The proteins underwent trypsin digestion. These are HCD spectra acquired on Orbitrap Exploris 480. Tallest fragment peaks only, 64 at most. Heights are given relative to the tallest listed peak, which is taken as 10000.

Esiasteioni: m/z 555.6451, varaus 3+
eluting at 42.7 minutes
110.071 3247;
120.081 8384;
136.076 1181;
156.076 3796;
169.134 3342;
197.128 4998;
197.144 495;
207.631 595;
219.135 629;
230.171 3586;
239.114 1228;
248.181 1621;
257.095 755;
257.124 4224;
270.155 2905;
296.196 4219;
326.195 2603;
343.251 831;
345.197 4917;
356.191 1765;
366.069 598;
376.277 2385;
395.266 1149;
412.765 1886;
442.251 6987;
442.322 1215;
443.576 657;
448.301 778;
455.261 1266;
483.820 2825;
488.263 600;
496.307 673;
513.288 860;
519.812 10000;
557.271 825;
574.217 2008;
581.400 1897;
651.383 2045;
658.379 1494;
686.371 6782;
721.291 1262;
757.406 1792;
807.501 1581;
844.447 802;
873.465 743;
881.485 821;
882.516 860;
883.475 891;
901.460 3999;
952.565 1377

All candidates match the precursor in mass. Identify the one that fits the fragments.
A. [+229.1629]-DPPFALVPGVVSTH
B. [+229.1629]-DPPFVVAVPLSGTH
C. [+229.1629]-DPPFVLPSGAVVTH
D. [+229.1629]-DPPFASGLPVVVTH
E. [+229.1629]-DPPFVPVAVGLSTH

Choice D, [+229.1629]-DPPFASGLPVVVTH.

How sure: very strong, 99%
Peaks accounted for: immonium H 110.07, immonium F 120.08, y1+ 156.08, int. PV-CO 169.13, int. PV 197.13, cleaved tag 230.17, y2-H2O+ 239.11, y2+ 257.12, int. PVV 296.20, y6++ 326.20, b1+ 345.20, y3+ 356.19, int. PVVV 395.27, b2+ 442.25, y4+ 455.26, int. PPFASG 557.27, y6+ 651.38, a4+ 658.38, b4+ 686.37, b5+ 757.41, b6+ 844.45, a7+ 873.47, b7+ 901.46